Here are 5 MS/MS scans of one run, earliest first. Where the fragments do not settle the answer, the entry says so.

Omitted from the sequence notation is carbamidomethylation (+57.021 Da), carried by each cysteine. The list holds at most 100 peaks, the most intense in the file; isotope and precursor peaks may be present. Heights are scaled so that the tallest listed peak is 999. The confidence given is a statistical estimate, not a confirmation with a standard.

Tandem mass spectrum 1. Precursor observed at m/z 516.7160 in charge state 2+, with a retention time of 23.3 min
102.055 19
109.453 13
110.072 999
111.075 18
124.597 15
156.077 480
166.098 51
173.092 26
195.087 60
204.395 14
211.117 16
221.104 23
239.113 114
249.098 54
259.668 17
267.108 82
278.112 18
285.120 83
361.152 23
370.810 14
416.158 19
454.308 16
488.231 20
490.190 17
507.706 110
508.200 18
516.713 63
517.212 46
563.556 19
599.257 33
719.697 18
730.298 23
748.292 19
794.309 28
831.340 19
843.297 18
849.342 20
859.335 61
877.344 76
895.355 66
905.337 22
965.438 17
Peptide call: HTNYTMEH - confident, 98%
Molecular formula: C43H61N13O15S | Calculated mass: 1031.4131 Da
Annotation: [(156.077, "y(1)"), (285.120, "y(2)"), (416.158, "y(3)"), (794.309, "y(6)"), (895.355, "y(7)"), (239.113, "b(2)"), (748.292, "b(6)"), (877.344, "b(7)"), (267.108, "y(2)-H2O"), (221.104, "b(2)-H2O"), (599.257, "b(5)-H2O"), (730.298, "b(6)-H2O"), (859.335, "b(7)-H2O"), (211.117, "a(2)"), (507.706, "p-H2O++"), (508.200, "p-NH3++"), (516.713, "p++"), (278.112, "internal NY"), (102.055, "Imm-E"), (110.072, "Imm-H"), (111.075, "Imm-H 13C"), (517.212, "p++ 13C")]

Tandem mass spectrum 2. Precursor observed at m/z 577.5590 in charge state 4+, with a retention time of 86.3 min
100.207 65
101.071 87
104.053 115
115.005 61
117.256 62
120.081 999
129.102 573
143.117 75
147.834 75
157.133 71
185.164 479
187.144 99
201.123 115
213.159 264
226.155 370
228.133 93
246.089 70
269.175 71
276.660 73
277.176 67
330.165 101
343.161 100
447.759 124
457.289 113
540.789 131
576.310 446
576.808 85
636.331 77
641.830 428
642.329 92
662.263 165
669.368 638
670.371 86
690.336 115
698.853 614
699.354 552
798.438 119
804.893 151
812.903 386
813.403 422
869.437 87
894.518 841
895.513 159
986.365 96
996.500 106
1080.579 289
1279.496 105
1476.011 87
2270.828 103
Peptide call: VLAGQTLDINMAGEPKPDRPKG - fairly confident, 90%
Molecular formula: C99H167N29O32S | Calculated mass: 2306.2053 Da | Source protein: RNA-binding protein Raly (RALY, Q9UKM9) | Position in protein: 79-100
Annotation: [(457.289, "y(4)"), (669.368, "y(6)"), (894.518, "y(8)"), (447.759, "y(8)++"), (1080.579, "y(10)"), (540.789, "y(10)++"), (641.830, "y(12)++"), (698.853, "y(13)++"), (812.903, "y(15)++"), (869.437, "y(16)++"), (213.159, "b(2)"), (798.438, "b(8)"), (690.336, "y(13)-NH3++"), (185.164, "a(2)"), (226.155, "internal PK"), (228.133, "internal IN"), (246.089, "internal NM"), (330.165, "internal TLD"), (343.161, "internal DIN"), (101.071, "Imm-Q"), (104.053, "Imm-M"), (642.329, "y(12)++ 13C"), (670.371, "y(6) 13C"), (699.354, "y(13)++ 13C"), (813.403, "y(15)++ 13C"), (895.513, "y(8) 13C")]

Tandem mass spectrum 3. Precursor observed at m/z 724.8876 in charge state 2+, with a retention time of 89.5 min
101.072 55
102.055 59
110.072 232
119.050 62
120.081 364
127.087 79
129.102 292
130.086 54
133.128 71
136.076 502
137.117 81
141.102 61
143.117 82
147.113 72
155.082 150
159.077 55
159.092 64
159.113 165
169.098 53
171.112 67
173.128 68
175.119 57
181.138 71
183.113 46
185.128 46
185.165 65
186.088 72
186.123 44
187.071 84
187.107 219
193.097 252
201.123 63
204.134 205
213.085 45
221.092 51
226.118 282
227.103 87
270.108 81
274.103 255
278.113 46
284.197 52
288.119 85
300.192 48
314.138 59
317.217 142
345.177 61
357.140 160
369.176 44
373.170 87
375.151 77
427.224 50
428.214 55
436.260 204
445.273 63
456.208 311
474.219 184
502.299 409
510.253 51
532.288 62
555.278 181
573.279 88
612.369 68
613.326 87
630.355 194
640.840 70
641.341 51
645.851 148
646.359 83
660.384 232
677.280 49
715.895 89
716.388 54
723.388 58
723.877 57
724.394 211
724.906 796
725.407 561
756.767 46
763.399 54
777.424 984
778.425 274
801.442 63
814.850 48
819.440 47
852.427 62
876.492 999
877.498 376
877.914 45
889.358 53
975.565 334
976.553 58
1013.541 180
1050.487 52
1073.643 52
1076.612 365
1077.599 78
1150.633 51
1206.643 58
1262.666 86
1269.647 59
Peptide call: VSGETVVFQGGALGK - confident, 99%
Molecular formula: C64H105N17O21 | Calculated mass: 1447.7671 Da | Source protein: Proteasome adapter and scaffold protein ECM29 (ECPAS, Q5VYK3) | Position in protein: 1042-1056
Annotation: [(147.113, "y(1)"), (204.134, "y(2)"), (317.217, "y(3)"), (445.273, "y(5)"), (502.299, "y(6)"), (630.355, "y(7)"), (777.424, "y(8)"), (876.492, "y(9)"), (975.565, "y(10)"), (1076.612, "y(11)"), (1262.666, "y(13)"), (187.107, "b(2)"), (373.170, "b(4)"), (474.219, "b(5)"), (573.279, "b(6)"), (129.102, "y(1)-H2O"), (130.086, "y(1)-NH3"), (186.123, "y(2)-H2O"), (300.192, "y(3)-NH3"), (613.326, "y(7)-NH3"), (169.098, "b(2)-H2O"), (226.118, "b(3)-H2O"), (456.208, "b(5)-H2O"), (555.278, "b(6)-H2O"), (159.113, "a(2)"), (345.177, "a(4)"), (715.895, "p-H2O++"), (143.117, "internal LG-CO"), (159.077, "internal GE-CO"), (171.112, "internal LG"), (173.128, "internal TV-CO"), (183.113, "internal TV-H2O"), (185.128, "internal AL"), (186.088, "internal QG"), (187.071, "internal GE"), (201.123, "internal TV"), (270.108, "internal GET-H2O"), (274.103, "internal SGE"), (288.119, "internal GET"), (375.151, "internal SGET"), (101.072, "Imm-Q"), (102.055, "Imm-E"), (120.081, "Imm-F"), (778.425, "y(8) 13C"), (877.498, "y(9) 13C")]

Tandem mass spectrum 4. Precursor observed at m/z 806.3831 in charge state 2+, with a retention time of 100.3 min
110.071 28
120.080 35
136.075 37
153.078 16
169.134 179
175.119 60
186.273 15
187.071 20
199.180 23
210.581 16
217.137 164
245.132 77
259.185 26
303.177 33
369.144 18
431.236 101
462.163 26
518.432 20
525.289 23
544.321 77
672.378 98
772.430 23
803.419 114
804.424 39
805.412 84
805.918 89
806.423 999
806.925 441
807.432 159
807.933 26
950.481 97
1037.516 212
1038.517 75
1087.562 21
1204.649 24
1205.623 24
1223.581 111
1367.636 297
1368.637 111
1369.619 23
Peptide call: IMGSGESFMQLQQR - confident, 99%
Molecular formula: C67H110N20O22S2 | Calculated mass: 1610.7545 Da | Source protein: Putative GTP-binding protein 6 (GTPBP6, O43824) | Position in protein: 249-262
Annotation: [(175.119, "y(1)"), (303.177, "y(2)"), (431.236, "y(3)"), (544.321, "y(4)"), (672.378, "y(5)"), (803.419, "y(6)"), (950.481, "y(7)"), (1037.516, "y(8)"), (1223.581, "y(10)"), (1367.636, "y(12)"), (245.132, "b(2)"), (217.137, "a(2)"), (187.071, "internal GE"), (120.080, "Imm-F"), (804.424, "y(6) 13C"), (1038.517, "y(8) 13C"), (1368.637, "y(12) 13C")]

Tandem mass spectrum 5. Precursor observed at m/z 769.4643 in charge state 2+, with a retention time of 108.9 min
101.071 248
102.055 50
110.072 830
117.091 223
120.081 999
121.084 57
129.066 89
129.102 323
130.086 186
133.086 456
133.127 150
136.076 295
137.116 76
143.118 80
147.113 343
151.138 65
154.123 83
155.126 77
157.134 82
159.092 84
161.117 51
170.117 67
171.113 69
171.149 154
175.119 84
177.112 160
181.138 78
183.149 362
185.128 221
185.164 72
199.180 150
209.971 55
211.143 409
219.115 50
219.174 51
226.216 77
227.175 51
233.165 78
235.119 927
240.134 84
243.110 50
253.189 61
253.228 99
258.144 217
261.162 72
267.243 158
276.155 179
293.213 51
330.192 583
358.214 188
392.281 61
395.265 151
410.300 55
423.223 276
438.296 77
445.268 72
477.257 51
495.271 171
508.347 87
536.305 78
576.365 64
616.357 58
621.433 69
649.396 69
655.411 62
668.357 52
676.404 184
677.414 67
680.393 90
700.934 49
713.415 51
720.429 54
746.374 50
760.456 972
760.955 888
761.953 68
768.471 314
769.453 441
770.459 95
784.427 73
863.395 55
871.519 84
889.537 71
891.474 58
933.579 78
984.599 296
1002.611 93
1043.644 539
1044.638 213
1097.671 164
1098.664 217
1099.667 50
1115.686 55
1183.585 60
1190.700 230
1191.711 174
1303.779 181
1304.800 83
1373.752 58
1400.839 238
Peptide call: HPLFPLLALIFEK - tentative, 50%; HPLFPLLALLFEK - tentative, 50%
Annotation (best match): [(147.113, "y(1)"), (276.155, "y(2)"), (423.223, "y(3)"), (536.305, "y(4)"), (649.396, "y(5)"), (720.429, "y(6)"), (1043.644, "y(9)"), (1190.700, "y(10)"), (1303.779, "y(11)"), (1400.839, "y(12)"), (700.934, "y(12)++"), (235.119, "b(2)"), (495.271, "b(4)"), (889.537, "b(8)"), (445.268, "b(8)++"), (1002.611, "b(9)"), (1115.686, "b(10)"), (129.102, "y(1)-H2O"), (130.086, "y(1)-NH3"), (258.144, "y(2)-H2O"), (330.192, "b(3)-H2O"), (477.257, "b(4)-H2O"), (871.519, "b(8)-H2O"), (984.599, "b(9)-H2O"), (1097.671, "b(10)-H2O"), (760.456, "p-H2O++"), (157.134, "internal LA-CO"), (183.149, "internal PL-CO"), (185.128, "internal LA"), (199.180, "internal LL-CO"), (211.143, "internal PL"), (227.175, "internal LL"), (233.165, "internal LF-CO"), (261.162, "internal LF"), (358.214, "internal PLF"), (395.265, "internal PLLA"), (508.347, "internal PLLAL"), (621.433, "internal PLLALI"), (102.055, "Imm-E"), (110.072, "Imm-H"), (120.081, "Imm-F"), (121.084, "Imm-F 13C"), (760.955, "p-H2O++ 13C"), (1191.711, "y(10) 13C")]

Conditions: The sample material stems from Homo sapiens. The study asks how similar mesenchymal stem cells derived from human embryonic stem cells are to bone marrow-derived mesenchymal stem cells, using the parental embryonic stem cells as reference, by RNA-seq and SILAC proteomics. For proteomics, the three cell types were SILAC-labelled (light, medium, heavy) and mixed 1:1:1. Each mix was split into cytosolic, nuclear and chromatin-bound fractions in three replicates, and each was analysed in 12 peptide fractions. Note that fragmentation was by HCD.